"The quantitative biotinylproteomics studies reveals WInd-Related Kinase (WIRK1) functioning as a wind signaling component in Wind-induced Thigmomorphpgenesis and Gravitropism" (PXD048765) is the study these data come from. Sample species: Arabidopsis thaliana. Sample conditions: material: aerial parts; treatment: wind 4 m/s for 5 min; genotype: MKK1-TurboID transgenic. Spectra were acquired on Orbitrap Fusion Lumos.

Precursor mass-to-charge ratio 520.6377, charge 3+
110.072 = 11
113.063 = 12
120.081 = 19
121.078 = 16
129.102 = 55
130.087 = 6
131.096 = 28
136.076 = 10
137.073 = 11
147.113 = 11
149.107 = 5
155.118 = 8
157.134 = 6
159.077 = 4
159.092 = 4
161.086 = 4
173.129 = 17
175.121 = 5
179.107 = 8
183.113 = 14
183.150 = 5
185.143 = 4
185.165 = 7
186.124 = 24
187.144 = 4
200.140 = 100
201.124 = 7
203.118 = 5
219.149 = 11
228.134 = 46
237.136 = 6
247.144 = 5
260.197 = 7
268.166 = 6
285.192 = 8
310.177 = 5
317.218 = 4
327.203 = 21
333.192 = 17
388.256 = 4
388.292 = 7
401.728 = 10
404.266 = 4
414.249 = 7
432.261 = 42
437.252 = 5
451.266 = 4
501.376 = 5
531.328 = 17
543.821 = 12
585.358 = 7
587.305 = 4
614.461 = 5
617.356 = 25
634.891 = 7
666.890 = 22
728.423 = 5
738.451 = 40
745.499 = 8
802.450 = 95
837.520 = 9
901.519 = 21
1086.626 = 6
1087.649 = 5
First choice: NLVFGKVPAM[Oxidation]VAGLK
Confidence in the match: 99%
Modified residues: oxidation on M10
Molecular formula: C72H122N18O18S
Calculated monoisotopic mass: 1558.8905 Da
Precursor mass error: +0.5 ppm
Explained intensity: 70%
Matched peaks: 120.081 is F immonium, 129.102 is y1-H2O, 130.087 is y1-NH3, 147.113 is y1, 186.124 is int. GK, 200.140 is a2, 219.149 is int. VF-CO, 228.134 is b2, 247.144 is int. VF, 260.197 is y2, 268.166 is int. VPA, 285.192 is int. GKV, 310.177 is b3-NH3, 317.218 is y3, 327.203 is b3, 333.192 is int. FGK, 388.256 is y4, 401.728 is y8++, 432.261 is int. VFGK, 451.266 is y9++, 543.821 is y11++, 585.358 is y12-CH4SO++, 617.356 is y12++, 634.891 is y13-CH4SO++, 666.890 is y13++, 738.451 is y8-CH4SO, 802.450 is y8, 837.520 is y9-CH4SO, 901.519 is y9, 1086.626 is y11